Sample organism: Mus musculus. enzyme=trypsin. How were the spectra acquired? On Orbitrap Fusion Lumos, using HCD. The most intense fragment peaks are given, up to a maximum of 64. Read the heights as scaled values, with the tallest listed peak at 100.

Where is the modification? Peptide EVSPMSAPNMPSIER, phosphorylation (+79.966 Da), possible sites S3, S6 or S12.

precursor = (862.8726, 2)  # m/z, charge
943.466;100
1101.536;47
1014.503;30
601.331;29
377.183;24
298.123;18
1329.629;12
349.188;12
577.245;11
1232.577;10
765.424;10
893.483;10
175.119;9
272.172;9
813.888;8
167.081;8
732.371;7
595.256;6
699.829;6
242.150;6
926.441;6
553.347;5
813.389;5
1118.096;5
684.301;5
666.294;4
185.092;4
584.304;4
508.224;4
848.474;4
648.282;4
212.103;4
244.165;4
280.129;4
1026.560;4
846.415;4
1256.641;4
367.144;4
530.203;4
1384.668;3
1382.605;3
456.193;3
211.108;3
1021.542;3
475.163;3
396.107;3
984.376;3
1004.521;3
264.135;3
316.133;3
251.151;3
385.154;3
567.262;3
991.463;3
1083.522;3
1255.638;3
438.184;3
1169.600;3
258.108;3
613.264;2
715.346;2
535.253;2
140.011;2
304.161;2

The answer is S3, corresponding to EVS(ph)PMSAPNMPSIER. Agreement with y10+ at 1101.536, y11+ at 1232.577 and y12+ at 1329.629 is found for S3 but not for S6. Evidence: y8+ at 943.466, y9+ at 1014.503 and y10+ at 1101.536. Fits S3. Does not fit S12.

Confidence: 99%
Annotated peaks: 943.47 [y8+], 1101.54 [y10+], 1014.50 [y9+], 601.33 [y5+], 298.12 [internal PMS-H2O], 1329.63 [y12+], 1232.58 [y11+], 175.12 [y1+], 813.89 [precursor-H3PO4++], 167.08 [internal PS-H2O], 732.37 [y6+], 699.83 [y13-H3PO4++], 926.44 [y8-NH3+], 684.30 [b7-H3PO4+], 185.09 [internal PS], 584.30 [y5-NH3+], 212.10 [internal PN], 846.42 [y7+], 211.11 [b2-H2O+], 475.16 [b4-H2O+], 316.13 [internal PMS], 1083.52 [y10-H2O+], 613.26 [b6-H3PO4+], 715.35 [y6-NH3+], 304.16 [y2+]